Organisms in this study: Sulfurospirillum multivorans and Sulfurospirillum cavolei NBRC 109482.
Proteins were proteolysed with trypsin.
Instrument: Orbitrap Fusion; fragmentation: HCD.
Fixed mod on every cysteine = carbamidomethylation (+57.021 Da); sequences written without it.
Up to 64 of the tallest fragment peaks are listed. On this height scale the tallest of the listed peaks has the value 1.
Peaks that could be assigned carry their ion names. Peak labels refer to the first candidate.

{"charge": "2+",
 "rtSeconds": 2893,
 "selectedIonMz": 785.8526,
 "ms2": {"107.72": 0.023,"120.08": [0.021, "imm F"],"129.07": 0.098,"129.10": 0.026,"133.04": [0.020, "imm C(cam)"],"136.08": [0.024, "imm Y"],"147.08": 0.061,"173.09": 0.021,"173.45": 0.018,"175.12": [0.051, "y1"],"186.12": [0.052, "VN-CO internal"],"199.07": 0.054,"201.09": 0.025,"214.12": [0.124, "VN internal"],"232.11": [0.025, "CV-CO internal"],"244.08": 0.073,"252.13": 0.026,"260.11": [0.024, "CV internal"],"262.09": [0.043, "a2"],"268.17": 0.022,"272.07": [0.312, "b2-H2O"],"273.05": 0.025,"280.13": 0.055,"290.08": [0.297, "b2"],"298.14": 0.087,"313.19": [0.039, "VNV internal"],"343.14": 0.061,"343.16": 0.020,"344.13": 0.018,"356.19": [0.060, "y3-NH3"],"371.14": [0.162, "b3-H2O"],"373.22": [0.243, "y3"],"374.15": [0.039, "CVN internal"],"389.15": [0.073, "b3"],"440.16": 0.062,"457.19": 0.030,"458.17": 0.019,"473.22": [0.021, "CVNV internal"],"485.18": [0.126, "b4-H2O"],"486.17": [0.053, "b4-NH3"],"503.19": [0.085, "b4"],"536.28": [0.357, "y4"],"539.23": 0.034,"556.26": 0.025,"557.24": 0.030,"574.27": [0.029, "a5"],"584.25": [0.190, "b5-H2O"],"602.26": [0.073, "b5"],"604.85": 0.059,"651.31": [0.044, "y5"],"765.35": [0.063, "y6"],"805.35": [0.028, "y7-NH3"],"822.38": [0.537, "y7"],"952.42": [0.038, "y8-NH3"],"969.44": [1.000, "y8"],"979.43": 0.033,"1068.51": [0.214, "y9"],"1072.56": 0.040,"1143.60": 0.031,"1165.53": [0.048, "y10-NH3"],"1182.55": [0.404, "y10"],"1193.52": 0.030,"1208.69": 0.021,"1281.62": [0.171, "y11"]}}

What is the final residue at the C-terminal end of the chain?
The residue is arginine (R).

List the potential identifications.
- ECVNVFGNDYPTR: 99%

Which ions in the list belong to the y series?
y1, y3, y4, y5, y6, y7, y8, y9, y10 and y11.